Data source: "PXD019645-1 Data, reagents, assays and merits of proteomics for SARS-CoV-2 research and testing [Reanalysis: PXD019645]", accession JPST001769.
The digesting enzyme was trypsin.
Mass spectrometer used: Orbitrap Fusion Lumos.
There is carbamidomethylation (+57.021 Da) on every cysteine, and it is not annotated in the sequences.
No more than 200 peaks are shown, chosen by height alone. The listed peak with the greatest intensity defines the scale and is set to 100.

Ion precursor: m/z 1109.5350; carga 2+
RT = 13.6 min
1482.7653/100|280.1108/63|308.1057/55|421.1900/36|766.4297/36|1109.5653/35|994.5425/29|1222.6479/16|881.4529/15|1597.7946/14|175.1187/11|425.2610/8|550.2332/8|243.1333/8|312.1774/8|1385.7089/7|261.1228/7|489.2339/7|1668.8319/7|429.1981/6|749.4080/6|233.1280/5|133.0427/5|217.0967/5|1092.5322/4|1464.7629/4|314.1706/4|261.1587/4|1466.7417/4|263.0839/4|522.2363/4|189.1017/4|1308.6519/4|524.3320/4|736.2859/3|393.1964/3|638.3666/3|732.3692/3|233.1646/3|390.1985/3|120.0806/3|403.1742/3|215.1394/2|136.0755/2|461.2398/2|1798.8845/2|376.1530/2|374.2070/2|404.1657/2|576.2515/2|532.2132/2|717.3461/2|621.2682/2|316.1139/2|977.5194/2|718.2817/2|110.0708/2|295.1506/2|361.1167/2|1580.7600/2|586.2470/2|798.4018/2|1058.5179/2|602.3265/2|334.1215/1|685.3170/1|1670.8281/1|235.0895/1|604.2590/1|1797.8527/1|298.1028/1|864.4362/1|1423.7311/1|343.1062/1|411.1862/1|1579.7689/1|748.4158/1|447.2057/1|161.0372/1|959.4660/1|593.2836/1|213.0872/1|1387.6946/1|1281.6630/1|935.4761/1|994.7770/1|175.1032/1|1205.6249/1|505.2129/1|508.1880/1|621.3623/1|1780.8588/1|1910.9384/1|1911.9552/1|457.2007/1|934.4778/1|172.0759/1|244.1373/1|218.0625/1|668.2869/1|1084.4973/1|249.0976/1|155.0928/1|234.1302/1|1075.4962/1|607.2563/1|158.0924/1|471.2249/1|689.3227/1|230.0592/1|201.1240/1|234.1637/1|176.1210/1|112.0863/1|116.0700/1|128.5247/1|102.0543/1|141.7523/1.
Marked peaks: 175.1187 y1 | 312.1774 y2 | 425.2610 y3 | 524.3320 y4 | 638.3666 y5 | 766.4297 y6 | 881.4529 y7 | 994.5425 y8 | 1222.6479 y10 | 1385.7089 y11 | 1482.7653 y12 | 1597.7946 y13 | 1668.8319 y14 | 308.1057 b2 | 421.1900 b3 | 550.2332 b4 | 621.2682 b5 | 158.0924 y1-17 | 295.1506 y2-17 | 749.4080 y6-17 | 864.4362 y7-17 | 977.5194 y8-17 | 1092.5322 y9-17 | 1205.6249 y10-17 | 1464.7629 y12-18 | 1580.7600 y13-17 | 1780.8588 y15-17 | 718.2817 b6-18 | 133.0427 a1 | 280.1108 a2 | 393.1964 a3 | 522.2363 a4 | 213.0872 int(DP) | 215.1394 int(LE-28) | 233.1280 int(PY-28) | 233.1646 int(FL-28) | 243.1333 int(LE) | 261.1228 int(PY) | 261.1587 int(FL) | 298.1028 int(EAD-18) | 314.1706 int(LEA) | 316.1139 int(EAD) | 374.2070 int(PYI) | 390.1985 int(FLE) | 429.1981 int(LEAD) | 457.2007 int(DQNV) | 461.2398 int(FLEA) | 489.2339 int(DPYI) | 717.3461 int(PYIDID) | 102.0543 imm. E | 110.0708 imm. H | 112.0863 imm. R-17 | 120.0806 imm. F | 136.0755 imm. Y | 176.1210 y1 13C | 234.1302 int(PY-28) 13C | 244.1373 int(LE) 13C
Candidate sequences:
- CFLEADPYIDIDQNVLHR: 99%
Mods: only the fixed ones; Elemental formula: C98H148N26O31S; Calculated mass: 2217.0525 Da; Mass error: +1.3 ppm; Intensity explained: 82%; Cleavages seen: 15 of 17; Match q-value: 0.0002; Precursor neutral mass: 2217.055 Da; Stretches of unproven order: C1-F2, I9-D10